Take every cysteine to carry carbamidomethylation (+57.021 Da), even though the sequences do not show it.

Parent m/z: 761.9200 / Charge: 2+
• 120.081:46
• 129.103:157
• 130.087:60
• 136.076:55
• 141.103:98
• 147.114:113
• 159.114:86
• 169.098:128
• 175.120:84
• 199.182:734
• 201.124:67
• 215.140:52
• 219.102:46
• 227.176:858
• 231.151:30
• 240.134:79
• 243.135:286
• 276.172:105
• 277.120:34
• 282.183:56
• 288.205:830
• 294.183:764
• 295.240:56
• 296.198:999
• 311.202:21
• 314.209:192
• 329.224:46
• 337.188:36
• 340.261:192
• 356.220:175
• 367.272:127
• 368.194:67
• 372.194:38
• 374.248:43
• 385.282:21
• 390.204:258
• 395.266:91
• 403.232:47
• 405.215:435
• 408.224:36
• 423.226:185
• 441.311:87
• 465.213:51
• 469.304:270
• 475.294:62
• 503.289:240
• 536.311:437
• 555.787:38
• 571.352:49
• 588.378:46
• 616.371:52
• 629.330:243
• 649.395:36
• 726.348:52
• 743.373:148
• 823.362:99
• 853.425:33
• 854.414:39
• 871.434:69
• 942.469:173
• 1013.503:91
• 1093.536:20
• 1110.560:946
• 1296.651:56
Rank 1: ILSVPAAQNPEDLR
Confidence in the match: 0.99
Not ruled out: none
Mods: none
Formula: C66H111N19O22
Calculated monoisotopic mass: 1521.8151 Da
Bond coverage: 11 of 13
Source protein: GATOR1 complex protein NPRL3 (NPRL3, Q12980)
Position in protein: 498-511
Peak assignments: 141.103: int. PA-CO | 169.098: int. PA | 175.120: y_1 | 199.182: a_2 | 201.124: int. LS | 227.176: b_2 | 240.134: int. PAA | 288.205: y_2 | 296.198: b_3-H2O | 314.209: b_3 | 368.194: int. PAAQ | 395.266: b_4-H2O | 403.232: y_3 | 555.787: y_10++ | 629.330: y_5 | 726.348: y_6-NH3 | 743.373: y_6 | 853.425: y_7-H2O | 871.434: y_7 | 942.469: y_8 | 1013.503: y_9 | 1093.536: y_10-NH3 | 1110.560: y_10 | 1296.651: y_12

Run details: The sample was sourced from Homo sapiens. Precursor fragmentation: HCD.